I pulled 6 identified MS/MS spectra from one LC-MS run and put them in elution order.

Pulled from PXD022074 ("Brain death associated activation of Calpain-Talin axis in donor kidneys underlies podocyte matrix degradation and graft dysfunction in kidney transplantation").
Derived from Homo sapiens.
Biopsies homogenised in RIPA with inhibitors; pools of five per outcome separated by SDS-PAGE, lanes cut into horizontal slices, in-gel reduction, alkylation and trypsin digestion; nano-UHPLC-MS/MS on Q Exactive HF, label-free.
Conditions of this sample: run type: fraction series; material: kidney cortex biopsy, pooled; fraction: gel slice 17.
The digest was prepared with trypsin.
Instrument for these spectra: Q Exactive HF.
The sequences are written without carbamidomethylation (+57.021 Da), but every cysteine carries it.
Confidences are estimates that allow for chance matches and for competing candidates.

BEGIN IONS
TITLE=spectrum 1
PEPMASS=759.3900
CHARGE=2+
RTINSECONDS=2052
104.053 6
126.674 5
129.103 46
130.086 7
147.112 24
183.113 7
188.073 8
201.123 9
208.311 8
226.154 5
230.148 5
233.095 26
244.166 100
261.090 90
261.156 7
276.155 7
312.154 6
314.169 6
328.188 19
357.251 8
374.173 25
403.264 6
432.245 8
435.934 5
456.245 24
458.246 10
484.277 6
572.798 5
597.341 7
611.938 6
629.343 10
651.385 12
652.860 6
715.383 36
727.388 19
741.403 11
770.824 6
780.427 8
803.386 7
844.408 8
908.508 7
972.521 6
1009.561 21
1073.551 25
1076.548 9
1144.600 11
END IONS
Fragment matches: imm(M) at 104.053 | y1-H2O at 129.103 | y1-NH3 at 130.086 | y1 at 147.112 | int(TK) at 230.148 | a2 at 233.095 | b2 at 261.090 | int(EIA) at 314.169 | y3 at 357.251 | b3 at 374.173 | int(TKEP) at 456.245 | y10²⁺ at 572.798 | y11-CH4SO²⁺ at 597.341 | y11²⁺ at 629.343 | y6 at 715.383 | precursor-CH4SO²⁺ at 727.388 | y7-CH4SO at 780.427 | b7 at 803.386 | y7 at 844.408 | y8 at 972.521 | y9-CH4SO at 1009.561 | y9 at 1073.551 | y10 at 1144.600
Plausible peptides:
#1 MEIATKEPM[Oxidation]NPIK - 0.95
Calculated monoisotopic mass: 1516.7629 Da
Protein match: Inorganic pyrophosphatase 2, mitochondrial (PPA2, Q9H2U2)
Neutral mass: 1516.765 Da
Residues the ladder does not order: M1-E2, P8-N10, P11-I12

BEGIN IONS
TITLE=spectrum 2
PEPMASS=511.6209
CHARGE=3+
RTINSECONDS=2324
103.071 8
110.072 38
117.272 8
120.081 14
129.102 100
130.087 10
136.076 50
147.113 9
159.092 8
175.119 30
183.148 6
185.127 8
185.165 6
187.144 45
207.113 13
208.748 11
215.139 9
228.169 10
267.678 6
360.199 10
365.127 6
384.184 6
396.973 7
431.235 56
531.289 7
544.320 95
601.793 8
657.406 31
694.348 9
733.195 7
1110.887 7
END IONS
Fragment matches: y1 at 175.119 | b2 at 228.169 | y3 at 360.199 | y4 at 431.235 | y5 at 544.320 | y6 at 657.406
Plausible peptides:
#1 VKTLAM[Oxidation]DTILANAR - 0.90
Calculated monoisotopic mass: 1531.8392 Da
Protein match: Glucosamine-6-phosphate deaminase 1 (GNPDA1, P46926)
Neutral mass: 1531.841 Da
Residues the ladder does not order: V1-K2, T3-T8, N12-A13

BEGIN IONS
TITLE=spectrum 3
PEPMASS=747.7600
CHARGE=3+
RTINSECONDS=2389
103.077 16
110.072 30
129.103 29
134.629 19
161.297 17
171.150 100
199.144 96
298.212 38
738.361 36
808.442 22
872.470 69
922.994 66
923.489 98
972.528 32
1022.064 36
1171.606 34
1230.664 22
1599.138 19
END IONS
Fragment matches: a2 at 171.150 | b2 at 199.144 | b3 at 298.212 | y15²⁺ at 808.442 | y17²⁺ at 872.470 | y18²⁺ at 922.994 | y18²⁺ 13C at 923.489 | y19²⁺ at 972.528 | y20²⁺ at 1022.064
Plausible peptides:
#1 VVVVTGANTGIGKETAKELAQR - 0.90
Calculated monoisotopic mass: 2240.2488 Da
Protein match: Retinol dehydrogenase 11 (RDH11, Q8TC12)
Neutral mass: 2240.258 Da
Residues the ladder does not order: G6-A7, N8-R22

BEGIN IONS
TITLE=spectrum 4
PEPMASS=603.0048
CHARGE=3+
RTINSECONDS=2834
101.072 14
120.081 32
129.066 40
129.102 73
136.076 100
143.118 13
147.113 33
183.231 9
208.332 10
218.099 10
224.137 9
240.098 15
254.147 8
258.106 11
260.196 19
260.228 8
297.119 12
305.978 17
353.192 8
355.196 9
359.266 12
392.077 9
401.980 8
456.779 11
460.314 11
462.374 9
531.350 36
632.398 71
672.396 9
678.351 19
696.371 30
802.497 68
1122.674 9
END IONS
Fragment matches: imm(Q) at 101.072 | y1-H2O at 129.102 | imm(Y) at 136.076 | y1 at 147.113 | b2-H2O at 240.098 | b2 at 258.106 | y2 at 260.196 | b3-H2O at 297.119 | y3 at 359.266 | y9-H2O²⁺ at 456.779 | y4 at 460.314 | y5 at 531.350 | y6 at 632.398 | b7-H2O at 696.371 | y8 at 802.497
Plausible peptides:
#1 EQGLKGTYQGLTATVLK - 0.99
Calculated monoisotopic mass: 1805.9887 Da
Protein match: Tricarboxylate transport protein, mitochondrial (SLC25A1, P53007)
Neutral mass: 1805.993 Da
Residues the ladder does not order: E1-Q2, G3-Q9, G10-L11

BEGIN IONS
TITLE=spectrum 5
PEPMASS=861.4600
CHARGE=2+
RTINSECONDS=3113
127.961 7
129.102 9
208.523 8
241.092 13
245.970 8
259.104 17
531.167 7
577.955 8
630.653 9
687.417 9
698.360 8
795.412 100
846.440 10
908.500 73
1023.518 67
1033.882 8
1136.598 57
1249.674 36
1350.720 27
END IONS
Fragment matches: b3-H2O at 241.092 | b3 at 259.104 | y6 at 698.360 | y7 at 795.412 | y8 at 908.500 | y9 at 1023.518 | y10 at 1136.598 | y11 at 1249.674 | y12 at 1350.720
Plausible peptides:
#1 GNSLTLIDLPGHESLR - 0.99
Calculated monoisotopic mass: 1720.9108 Da
Protein match: Signal recognition particle receptor subunit beta (SRPRB, Q9Y5M8)
Neutral mass: 1720.905 Da
Residues the ladder does not order: G1-S3, G11-R16

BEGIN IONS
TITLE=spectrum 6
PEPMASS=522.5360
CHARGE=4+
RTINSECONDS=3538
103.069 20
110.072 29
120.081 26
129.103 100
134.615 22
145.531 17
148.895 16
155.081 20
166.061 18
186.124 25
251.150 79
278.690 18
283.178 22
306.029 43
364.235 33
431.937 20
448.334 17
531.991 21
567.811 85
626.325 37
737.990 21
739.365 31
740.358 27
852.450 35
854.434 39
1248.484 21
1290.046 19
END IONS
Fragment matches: imm(H) at 110.072 | imm(F) at 120.081 | y1-H2O at 129.103 | int(PG) at 155.081 | int(GK) at 186.124 | b2 at 251.150 | int(PGK) at 283.178 | b3 at 364.235 | y10²⁺ at 567.811 | b5 at 626.325 | y6 at 739.365 | y7 at 852.450 | b7 at 854.434
Plausible peptides:
#1 IHLFDIDVPGKITFQESK - 0.90
Calculated monoisotopic mass: 2086.1099 Da
Protein match: Omega-amidase NIT2 (NIT2, Q9NQR4)
Neutral mass: 2086.115 Da
Residues the ladder does not order: I1-H2, F4-D5, I6-D7, P9-K11, T13-K18